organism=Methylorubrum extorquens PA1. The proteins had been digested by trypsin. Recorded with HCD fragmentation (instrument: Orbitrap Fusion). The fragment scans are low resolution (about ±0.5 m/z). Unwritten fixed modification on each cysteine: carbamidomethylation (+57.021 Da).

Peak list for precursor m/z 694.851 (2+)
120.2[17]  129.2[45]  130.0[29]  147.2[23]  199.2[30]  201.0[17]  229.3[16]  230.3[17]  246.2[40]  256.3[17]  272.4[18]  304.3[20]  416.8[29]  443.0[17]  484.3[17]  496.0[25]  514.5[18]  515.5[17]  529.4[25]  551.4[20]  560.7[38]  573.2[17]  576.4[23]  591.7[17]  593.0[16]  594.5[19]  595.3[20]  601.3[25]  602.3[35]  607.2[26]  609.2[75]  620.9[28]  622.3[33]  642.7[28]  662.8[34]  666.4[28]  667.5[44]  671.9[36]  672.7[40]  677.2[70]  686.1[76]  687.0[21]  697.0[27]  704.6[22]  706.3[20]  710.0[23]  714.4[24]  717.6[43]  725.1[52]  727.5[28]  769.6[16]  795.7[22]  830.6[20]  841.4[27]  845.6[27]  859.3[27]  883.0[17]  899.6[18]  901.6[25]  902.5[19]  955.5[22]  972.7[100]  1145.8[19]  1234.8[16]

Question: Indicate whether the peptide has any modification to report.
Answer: None to report.

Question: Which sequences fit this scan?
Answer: GDMLAAIDRNGQK [0.99]

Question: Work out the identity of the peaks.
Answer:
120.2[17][?]  129.2[45][y_1-H2O+]  130.0[29][?]  147.2[23][y_1+]  199.2[30][?]  201.0[17][?]  229.3[16][?]  230.3[17][?]  246.2[40][?]  256.3[17][?]  272.4[18][?]  304.3[20][b_3+]  416.8[29][?]  443.0[17][?]  484.3[17][?]  496.0[25][?]  514.5[18][?]  515.5[17][?]  529.4[25][?]  551.4[20][?]  560.7[38][?]  573.2[17][?]  576.4[23][?]  591.7[17][?]  593.0[16][?]  594.5[19][?]  595.3[20][?]  601.3[25][?]  602.3[35][y_5+]  607.2[26][?]  609.2[75][y_11++]  620.9[28][?]  622.3[33][?]  642.7[28][?]  662.8[34][?]  666.4[28][y_12++]  667.5[44][?]  671.9[36][?]  672.7[40][b_7+]  677.2[70][?]  686.1[76][parent-H2O++]  687.0[21][?]  697.0[27][?]  704.6[22][?]  706.3[20][?]  710.0[23][?]  714.4[24][?]  717.6[43][y_6+]  725.1[52][?]  727.5[28][?]  769.6[16][b_8-H2O+]  795.7[22][?]  830.6[20][y_7+]  841.4[27][?]  845.6[27][?]  859.3[27][?]  883.0[17][?]  899.6[18][?]  901.6[25][y_8+]  902.5[19][?]  955.5[22][y_9-NH3+]  972.7[100][y_9+]  1145.8[19][?]  1234.8[16][?]